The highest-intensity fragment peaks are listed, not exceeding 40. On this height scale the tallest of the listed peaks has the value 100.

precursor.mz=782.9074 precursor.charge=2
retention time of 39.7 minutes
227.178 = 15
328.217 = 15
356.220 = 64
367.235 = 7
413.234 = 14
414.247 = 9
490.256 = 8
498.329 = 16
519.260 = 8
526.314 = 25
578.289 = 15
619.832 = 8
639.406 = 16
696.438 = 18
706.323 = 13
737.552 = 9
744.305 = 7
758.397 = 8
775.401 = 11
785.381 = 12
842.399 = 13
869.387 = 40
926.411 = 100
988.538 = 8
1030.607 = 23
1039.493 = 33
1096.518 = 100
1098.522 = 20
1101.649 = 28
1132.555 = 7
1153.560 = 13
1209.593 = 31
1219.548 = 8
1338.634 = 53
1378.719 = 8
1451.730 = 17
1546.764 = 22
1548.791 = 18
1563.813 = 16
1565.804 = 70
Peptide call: IIEIGIGYESDVEK [firm]
Modifications: none
Theoretical neutral mass: 1563.8032 Da
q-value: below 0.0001
Precursor neutral mass: 1563.800 Da
Peak annotations:
227.178	b_2
328.217	a_3
356.220	b_3
490.256	y_4
498.329	a_5
526.314	b_5
639.406	b_6
696.438	b_7
706.323	y_6
869.387	y_7
926.411	y_8
988.538	b_9
1039.493	y_9
1096.518	y_10
1209.593	y_11
1338.634	y_12
1451.730	y_13

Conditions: organism=Flavobacterium johnsoniae. Protease used: trypsin. The experiment used timsTOF Pro as its mass spectrometer.